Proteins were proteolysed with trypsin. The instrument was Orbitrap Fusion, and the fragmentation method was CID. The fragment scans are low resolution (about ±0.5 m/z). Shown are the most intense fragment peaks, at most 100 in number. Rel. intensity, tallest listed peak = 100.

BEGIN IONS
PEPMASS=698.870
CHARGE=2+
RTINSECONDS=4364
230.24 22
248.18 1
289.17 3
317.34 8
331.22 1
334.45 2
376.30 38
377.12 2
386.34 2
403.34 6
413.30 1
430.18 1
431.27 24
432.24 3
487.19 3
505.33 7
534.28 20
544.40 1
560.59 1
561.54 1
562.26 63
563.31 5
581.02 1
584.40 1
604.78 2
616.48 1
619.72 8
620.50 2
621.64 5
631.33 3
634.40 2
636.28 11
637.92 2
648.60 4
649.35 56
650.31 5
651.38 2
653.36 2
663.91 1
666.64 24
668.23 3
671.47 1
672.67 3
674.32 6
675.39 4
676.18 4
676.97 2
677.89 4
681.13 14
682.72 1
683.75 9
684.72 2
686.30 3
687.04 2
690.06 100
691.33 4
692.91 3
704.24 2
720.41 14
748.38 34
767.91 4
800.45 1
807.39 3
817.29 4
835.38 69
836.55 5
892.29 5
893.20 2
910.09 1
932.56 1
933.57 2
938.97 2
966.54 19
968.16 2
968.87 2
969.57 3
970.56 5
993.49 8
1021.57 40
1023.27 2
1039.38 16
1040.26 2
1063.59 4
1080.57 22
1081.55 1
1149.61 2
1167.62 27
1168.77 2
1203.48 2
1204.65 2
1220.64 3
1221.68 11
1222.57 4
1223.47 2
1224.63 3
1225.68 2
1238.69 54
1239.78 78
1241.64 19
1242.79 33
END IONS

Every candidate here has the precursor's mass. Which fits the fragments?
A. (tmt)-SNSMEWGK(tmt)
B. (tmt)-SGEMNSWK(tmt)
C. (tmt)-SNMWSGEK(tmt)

Best fit: C

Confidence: secure, 99%
Peak identities: 690.06 precursor-H2O++, 835.38 y5 or b5, 562.26 b3 or y3, 649.35 y4, 1021.57 b7, 376.30 y1, 748.38 b4, 431.27 b2, 1080.57 y7, 534.28 a3, 966.54 y6, 720.41 a4, 317.34 b1, 993.49 a7, 505.33 y2, 403.34 a2, 892.29 b6, 650.31 y4 iso1, 1063.59 y7-NH3, 631.33 y4-H2O, 289.17 a1, 432.24 b2 iso1, 807.39 a5, 377.12 y1 iso1, 893.20 b6 iso1, 1081.55 y7 iso1